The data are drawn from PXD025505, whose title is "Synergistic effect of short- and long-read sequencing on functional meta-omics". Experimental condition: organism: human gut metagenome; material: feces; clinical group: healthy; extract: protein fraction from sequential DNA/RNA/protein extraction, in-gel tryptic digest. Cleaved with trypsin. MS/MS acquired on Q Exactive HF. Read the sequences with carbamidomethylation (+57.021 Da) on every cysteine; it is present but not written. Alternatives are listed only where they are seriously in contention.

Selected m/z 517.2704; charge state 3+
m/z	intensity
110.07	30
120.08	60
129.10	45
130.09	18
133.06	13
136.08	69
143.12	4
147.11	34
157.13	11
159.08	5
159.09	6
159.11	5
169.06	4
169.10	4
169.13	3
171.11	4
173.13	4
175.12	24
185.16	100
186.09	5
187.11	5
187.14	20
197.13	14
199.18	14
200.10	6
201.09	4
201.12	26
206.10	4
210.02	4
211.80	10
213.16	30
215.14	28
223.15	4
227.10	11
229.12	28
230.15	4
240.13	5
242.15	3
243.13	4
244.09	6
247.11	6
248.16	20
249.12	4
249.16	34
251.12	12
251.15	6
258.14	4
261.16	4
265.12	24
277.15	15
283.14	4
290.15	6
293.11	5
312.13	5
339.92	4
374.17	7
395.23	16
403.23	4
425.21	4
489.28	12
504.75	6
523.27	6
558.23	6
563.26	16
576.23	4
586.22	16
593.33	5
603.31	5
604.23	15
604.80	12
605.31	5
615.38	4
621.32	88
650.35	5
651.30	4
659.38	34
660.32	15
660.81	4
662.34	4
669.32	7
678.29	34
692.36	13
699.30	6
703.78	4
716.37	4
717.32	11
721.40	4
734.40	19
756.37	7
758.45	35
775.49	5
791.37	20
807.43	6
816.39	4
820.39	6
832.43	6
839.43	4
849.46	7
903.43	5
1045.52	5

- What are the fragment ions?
  147.11 → y1
248.16 → y2
395.23 → y3
621.32 → y5
734.40 → y6
1045.52 → y9
523.27 → y9++
604.80 → y10++
669.32 → y11++
213.16 → b2
816.39 → b7
129.10 → y1-H2O
130.09 → y1-NH3
230.15 → y2-H2O
603.31 → y5-H2O
660.32 → y11-H2O++
660.81 → y11-NH3++
185.16 → a2
201.12 → internal-VE-CO
223.15 → internal-HI-CO
227.10 → internal-PE
229.12 → internal-VE
249.12 → internal-FT
251.15 → internal-HI
265.12 → internal-EY-CO
293.11 → internal-EY
312.13 → internal-SSH
374.17 → internal-PEF
425.21 → internal-SSHI
110.07 → H immonium
120.08 → F immonium
136.08 → Y immonium

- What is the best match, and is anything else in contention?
  1. IVEYSSHIPEFTK (confidence 99%)

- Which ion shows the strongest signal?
  Ion a2 is the peak at m/z 185.16: the first 2 residues (IV), charge 1+, minus CO.

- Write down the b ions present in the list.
  b2 and b7.